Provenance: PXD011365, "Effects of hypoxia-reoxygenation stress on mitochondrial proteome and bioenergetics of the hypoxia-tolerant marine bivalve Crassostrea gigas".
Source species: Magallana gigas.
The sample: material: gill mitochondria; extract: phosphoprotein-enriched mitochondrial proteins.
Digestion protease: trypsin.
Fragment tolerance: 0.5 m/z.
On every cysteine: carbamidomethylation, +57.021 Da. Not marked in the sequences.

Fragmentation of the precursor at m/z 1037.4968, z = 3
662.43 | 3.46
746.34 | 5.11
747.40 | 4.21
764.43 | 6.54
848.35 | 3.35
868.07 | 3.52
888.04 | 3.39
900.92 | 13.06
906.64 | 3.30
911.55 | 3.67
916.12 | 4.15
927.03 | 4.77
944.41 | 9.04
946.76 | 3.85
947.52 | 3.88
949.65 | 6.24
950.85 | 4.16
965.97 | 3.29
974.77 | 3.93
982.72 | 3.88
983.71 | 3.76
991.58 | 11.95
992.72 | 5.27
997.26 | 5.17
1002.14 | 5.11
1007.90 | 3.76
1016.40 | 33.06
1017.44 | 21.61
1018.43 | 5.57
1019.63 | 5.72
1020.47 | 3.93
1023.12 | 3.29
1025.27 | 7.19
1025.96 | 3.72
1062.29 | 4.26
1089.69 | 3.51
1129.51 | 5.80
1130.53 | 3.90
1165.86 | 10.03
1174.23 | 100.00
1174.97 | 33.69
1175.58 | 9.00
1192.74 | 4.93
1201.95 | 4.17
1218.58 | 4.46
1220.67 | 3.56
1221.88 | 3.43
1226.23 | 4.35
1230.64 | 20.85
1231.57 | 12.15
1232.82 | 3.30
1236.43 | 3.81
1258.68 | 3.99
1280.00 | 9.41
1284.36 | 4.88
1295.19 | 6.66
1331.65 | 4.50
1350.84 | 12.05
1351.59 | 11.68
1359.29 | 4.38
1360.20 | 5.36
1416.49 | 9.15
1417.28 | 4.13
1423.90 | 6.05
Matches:
#1 TYEQELPEEVHQQLQELPEQWNNTK (prob. 90%)
Mods: none
Molecular formula: C136H204N36O48
Theoretical neutral mass: 3109.4629 Da
Precursor mass error: +1.8 ppm
Matched intensity: 43%
Bond coverage: 8 of 24
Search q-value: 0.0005
Measured neutral mass: 3109.469 Da
Residues whose order the peaks leave open: T1-E3, P7-V10, H11-Q15, P18-K25
Fragment annotation:
- y8, 1016.40
- y9, 1129.51
- y10, 1258.68
- y19++, 1174.23
- y20++, 1230.64
- y21++, 1295.19
- y22++, 1359.29
- b6, 764.43
- b10, 1218.58
- b15++, 927.03
- b16++, 991.58
- y8 M+1, 1017.44
- y9 M+1, 1130.53